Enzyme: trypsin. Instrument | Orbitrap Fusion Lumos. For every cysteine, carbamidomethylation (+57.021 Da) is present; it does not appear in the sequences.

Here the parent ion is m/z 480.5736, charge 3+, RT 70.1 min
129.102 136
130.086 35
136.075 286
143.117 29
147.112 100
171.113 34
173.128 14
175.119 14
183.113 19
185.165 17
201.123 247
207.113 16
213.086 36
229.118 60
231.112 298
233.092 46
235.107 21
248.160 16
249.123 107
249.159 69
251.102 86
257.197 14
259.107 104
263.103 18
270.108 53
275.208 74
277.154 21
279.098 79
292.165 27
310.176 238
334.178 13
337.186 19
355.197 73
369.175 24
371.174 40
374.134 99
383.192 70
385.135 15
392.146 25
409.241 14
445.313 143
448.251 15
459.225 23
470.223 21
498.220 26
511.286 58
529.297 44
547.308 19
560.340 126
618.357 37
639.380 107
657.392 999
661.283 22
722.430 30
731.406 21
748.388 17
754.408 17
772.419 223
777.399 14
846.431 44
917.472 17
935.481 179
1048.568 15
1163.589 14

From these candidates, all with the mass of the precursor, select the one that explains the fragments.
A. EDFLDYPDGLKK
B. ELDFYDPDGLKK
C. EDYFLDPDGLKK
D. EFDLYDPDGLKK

EFDLYDPDGLKK (D). How many b and y ions match? 8 for A, 7 for B, 6 for C and 10 for D.

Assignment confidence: 99%
Ions assigned: 129.102 = y1-H2O | 130.086 = y1-NH3 | 136.075 = immonium Y | 143.117 = GL-CO internal | 147.112 = y1 | 171.113 = GL internal | 201.123 = DL-CO internal | 213.086 = DP internal | 229.118 = DL internal | 235.107 = FD-CO internal | 249.123 = a2 | 249.159 = LY-CO internal | 251.102 = YD-CO internal | 257.197 = y2-H2O | 259.107 = b2-H2O | 263.103 = FD internal | 270.108 = PDG internal | 275.208 = y2 | 277.154 = LY internal | 279.098 = YD internal | 374.134 = b3-H2O | 383.192 = PDGL internal | 385.135 = DPDG internal | 392.146 = b3 | 445.313 = y4 | 511.286 = PDGLK internal | 560.340 = y5 | 639.380 = y6-H2O | 657.392 = y6 | 754.408 = y7-H2O | 772.419 = y7 | 917.472 = y8-H2O | 935.481 = y8 | 1048.568 = y9 | 1163.589 = y10